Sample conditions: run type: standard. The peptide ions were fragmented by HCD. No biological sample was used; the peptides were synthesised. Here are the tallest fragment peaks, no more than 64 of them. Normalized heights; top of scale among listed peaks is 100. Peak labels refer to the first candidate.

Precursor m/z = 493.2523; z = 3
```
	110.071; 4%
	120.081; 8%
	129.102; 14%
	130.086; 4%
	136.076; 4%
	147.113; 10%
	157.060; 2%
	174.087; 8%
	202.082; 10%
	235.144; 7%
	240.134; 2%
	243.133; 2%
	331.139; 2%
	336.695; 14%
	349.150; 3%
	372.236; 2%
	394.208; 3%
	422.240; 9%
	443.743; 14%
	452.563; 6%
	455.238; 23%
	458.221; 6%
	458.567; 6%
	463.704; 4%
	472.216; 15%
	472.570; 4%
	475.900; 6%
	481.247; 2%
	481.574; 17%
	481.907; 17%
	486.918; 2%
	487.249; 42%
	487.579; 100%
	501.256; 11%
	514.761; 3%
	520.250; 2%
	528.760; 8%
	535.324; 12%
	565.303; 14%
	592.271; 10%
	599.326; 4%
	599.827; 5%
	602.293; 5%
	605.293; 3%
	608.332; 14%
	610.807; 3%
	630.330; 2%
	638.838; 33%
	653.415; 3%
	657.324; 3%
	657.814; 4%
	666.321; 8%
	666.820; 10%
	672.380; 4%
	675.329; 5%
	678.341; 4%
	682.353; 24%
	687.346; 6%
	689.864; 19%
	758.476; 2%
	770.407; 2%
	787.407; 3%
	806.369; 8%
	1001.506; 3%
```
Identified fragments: y(1) +K (147.113) | y(3) +FQ (422.240) | y(4) +L (535.324) | y(5) +H (672.380) | y(5)++ (336.695) | y(6) +D (787.407) | y(6)++ (394.208) | y(7)++ +V (443.743) | y(8) +D (1001.506) | y(8)++ (501.256) | y(9)++ +K (565.303) | y(10)++ +F (638.838) | y(11)++ +S (682.353) | y(11)+++ (455.238) | b(2) +NS (202.082) | b(3) +F (349.150) | b(5) +KD (592.271) | b(7) +VD (806.369) | b(8)++ +H (472.216) | b(9)++ +L (528.760) | b(10)++ +F (602.293) | b(11)++ +Q (666.321) | y(1)-H2O (129.102) | y(1)-NH3 (130.086) | y(10)-NH3++ (630.330) | b(3)-H2O (331.139) | b(8)-NH3++ (463.704) | b(9)-NH3++ (520.250) | b(11)-NH3++ (657.814) | a(2) (174.087) | p-H2O+++ (487.249) | p-NH3+++ (487.579) | int(KDVD) (458.221) | Imm-H (110.071) | Imm-F (120.081) | b(11)++ isotope (666.820)
Assignment: NSFKDVDHLFQK
Conf.: 99%
Modifications: none
Chemical formula: C67H100N18O20
Calculated monoisotopic mass: 1476.7361 Da
Explained intensity: 75%
Backbone bonds with an ion: 11 of 11
Order not shown by the fragments: none